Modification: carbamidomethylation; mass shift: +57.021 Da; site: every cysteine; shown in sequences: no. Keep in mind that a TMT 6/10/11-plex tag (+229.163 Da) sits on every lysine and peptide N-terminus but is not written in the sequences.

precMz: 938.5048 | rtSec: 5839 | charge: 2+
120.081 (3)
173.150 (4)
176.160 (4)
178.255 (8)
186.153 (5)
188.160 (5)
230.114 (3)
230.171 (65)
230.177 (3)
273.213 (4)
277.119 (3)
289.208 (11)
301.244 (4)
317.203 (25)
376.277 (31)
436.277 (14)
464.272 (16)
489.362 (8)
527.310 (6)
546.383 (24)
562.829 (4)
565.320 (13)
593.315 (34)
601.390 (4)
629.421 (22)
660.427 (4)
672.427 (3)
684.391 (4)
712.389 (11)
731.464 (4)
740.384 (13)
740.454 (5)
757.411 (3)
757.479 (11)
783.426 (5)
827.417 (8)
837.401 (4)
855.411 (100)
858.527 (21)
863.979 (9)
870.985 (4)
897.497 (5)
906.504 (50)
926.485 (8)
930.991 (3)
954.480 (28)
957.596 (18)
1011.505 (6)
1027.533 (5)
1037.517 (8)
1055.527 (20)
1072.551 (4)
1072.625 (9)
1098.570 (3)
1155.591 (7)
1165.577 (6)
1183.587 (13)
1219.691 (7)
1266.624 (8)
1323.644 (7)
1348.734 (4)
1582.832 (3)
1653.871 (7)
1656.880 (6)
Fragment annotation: 855.411 [b5], 230.171 [intact tag], 906.504 [prec-CH4SO++], 593.315 [b3], 376.277 [y1], 954.480 [b6], 317.203 [b1], 546.383 [y3], 629.421 [y4-CH4SO], 858.527 [y6-CH4SO], 1055.527 [b7], 957.596 [y7-CH4SO], 464.272 [b2], 436.277 [a2], 565.320 [a3], 1183.587 [b8], 740.384 [b4], 712.389 [a4], 289.208 [a1], 757.479 [y5-CH4SO], 1072.625 [y8-CH4SO], 1037.517 [b7-H2O], 489.362 [y2], 926.485 [a6], 1266.624 [b9-CH4SO], 827.417 [a5], 1155.591 [a8], 1323.644 [b10-CH4SO], 1219.691 [y9-CH4SO], 1165.577 [b8-H2O], 1027.533 [a7], 1348.734 [y10-CH4SO], 837.401 [b5-H2O], 230.114 [int. TQ], 120.081 [imm F], 277.119 [int. FE]
Top candidate: SFEFDVTQM[+15.9949]GLK [0.99]
Precursor mass error: +5.1 ppm; Explained intensity: 83%; Bonds covered: 11 of 11; Taxon: Desulfitobacterium hafniense; Residues whose order the peaks leave open: none

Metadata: Sample species: Desulfitobacterium hafniense DCB-2. The sample: strain: DCB-2; material: cells; extract: OFF-Gel peptide fraction; fraction: 02. The proteins had been digested by trypsin. MS2 spectra: HCD, acquired on Orbitrap Fusion Lumos.